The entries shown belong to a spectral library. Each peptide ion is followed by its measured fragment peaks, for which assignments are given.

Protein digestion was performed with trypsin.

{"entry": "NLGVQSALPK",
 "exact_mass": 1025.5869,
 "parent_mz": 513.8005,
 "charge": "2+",
 "data": [[102.053, 8], [112.065, 4], [120.077, 28], [129.100, 59], [130.080, 26], [136.074, 29], [147.111, 34, "y_1"], [155.112, 18], [157.104, 11], [159.087, 7], [167.094, 6], [171.108, 9], [175.119, 11], [178.061, 5], [183.116, 22], [185.135, 12], [187.100, 5], [195.089, 17], [200.139, 100, "a_2"], [211.116, 9], [213.113, 6], [219.134, 24], [226.140, 10], [228.134, 34, "b_2"], [244.165, 47, "y_2"], [246.183, 5], [248.160, 16], [281.179, 8], [285.156, 17, "b_3"], [285.218, 6], [287.137, 6, "int(QSA)"], [357.249, 10, "y_3"], [400.222, 4, "int(QSAL)"], [416.188, 14], [425.213, 12], [443.226, 10], [490.297, 16], [501.279, 14], [529.272, 22], [536.287, 9], [538.297, 8], [541.300, 5], [556.312, 10], [626.347, 8, "y_6-NH3"], [643.378, 22, "y_6"], [729.427, 8], [742.443, 10, "y_7"], [765.405, 8], [784.411, 4], [799.468, 74, "y_8"], [812.410, 7], [816.397, 7], [831.500, 5], [915.503, 11], [922.535, 21], [922.538, 5], [989.526, 6], [1012.554, 7], [1025.562, 16], [1221.686, 15], [1276.647, 9], [1293.671, 73], [1375.675, 5], [1411.727, 7]]}
Certainty: 0.99

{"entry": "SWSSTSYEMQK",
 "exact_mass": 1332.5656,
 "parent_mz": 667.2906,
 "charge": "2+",
 "data": [[110.071, 11], [115.052, 26], [120.079, 7], [129.096, 41], [132.081, 32], [136.075, 9, "Y immonium"], [143.107, 7], [145.068, 10], [147.104, 15], [159.089, 13, "W immonium"], [171.105, 24], [175.112, 5], [182.083, 14], [183.120, 8], [185.165, 7], [187.088, 42], [189.093, 7], [199.075, 12], [201.121, 8], [203.103, 6], [213.146, 7], [215.140, 5], [217.084, 31], [229.121, 17], [240.130, 15], [244.119, 13], [246.124, 90, "a_2"], [253.131, 9], [256.095, 19], [258.140, 33], [259.125, 34], [270.156, 9], [274.122, 49, "b_2"], [281.150, 20], [298.141, 6], [306.147, 6], [316.152, 24], [324.155, 5], [341.183, 12], [345.179, 17], [351.167, 12], [355.162, 15], [359.179, 19], [369.177, 47], [373.172, 68], [387.188, 65], [406.213, 20, "y_3"], [441.236, 19], [458.262, 52], [468.246, 27], [486.257, 26], [517.246, 6, "y_4-H2O"], [535.252, 14, "y_4"], [649.317, 8], [698.320, 13, "y_5"], [785.349, 26, "y_6"], [846.425, 5], [886.398, 22, "y_7"], [973.432, 32, "y_8"], [992.514, 17], [1024.439, 4], [1024.445, 6], [1042.452, 10, "y_9-H2O"], [1060.461, 100, "y_9"]]}
Certainty: 0.99